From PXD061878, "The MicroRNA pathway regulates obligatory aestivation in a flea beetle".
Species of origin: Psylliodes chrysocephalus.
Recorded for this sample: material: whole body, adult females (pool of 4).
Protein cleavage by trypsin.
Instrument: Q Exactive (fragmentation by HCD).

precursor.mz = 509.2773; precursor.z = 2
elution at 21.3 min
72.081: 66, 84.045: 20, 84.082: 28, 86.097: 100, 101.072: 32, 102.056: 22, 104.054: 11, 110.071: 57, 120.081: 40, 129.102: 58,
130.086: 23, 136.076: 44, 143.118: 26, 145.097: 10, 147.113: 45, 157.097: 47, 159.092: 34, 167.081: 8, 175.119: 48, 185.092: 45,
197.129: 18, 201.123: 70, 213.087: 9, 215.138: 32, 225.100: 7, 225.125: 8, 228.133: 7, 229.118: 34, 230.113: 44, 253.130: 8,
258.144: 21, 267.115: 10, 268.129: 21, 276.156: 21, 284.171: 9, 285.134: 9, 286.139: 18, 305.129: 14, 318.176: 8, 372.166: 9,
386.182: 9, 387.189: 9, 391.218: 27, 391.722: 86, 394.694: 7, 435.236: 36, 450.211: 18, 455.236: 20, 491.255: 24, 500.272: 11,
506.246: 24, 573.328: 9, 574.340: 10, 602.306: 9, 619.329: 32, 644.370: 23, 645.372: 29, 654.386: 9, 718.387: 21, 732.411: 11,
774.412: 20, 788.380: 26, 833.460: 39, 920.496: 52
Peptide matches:
1. PSTLLTEEK (near certain, 99%)
Elemental formula: C44H76N10O17 | Calculated mass: 1016.5390 Da | Explained intensity: 39% | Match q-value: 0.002 | Protein: Eukaryotic translation initiation factor 3 subunit B (PSYICH_LOCUS8785, A0A9P0CS34) | Species: Psylliodes chrysocephalus
Fragment annotation:
| m/z | ion |
|---|---|
| 84.045 | E-H2O immonium |
| 84.082 | K-NH3 immonium |
| 86.097 | L/I immonium |
| 102.056 | E immonium |
| 129.102 | y1-H2O |
| 130.086 | y1-NH3 |
| 147.113 | y1 |
| 157.097 | a2 |
| 167.081 | b2-H2O |
| 185.092 | b2 |
| 258.144 | a3 |
| 268.129 | b3-H2O |
| 276.156 | y2 |
| 286.139 | b3 |
| 387.189 | y3-H2O |
| 500.272 | prec-H2O++ |
| 506.246 | y4 |
| 602.306 | y5-NH3 |
| 619.329 | y5 |
| 732.411 | y6 |
| 833.460 | y7 |
| 920.496 | y8 |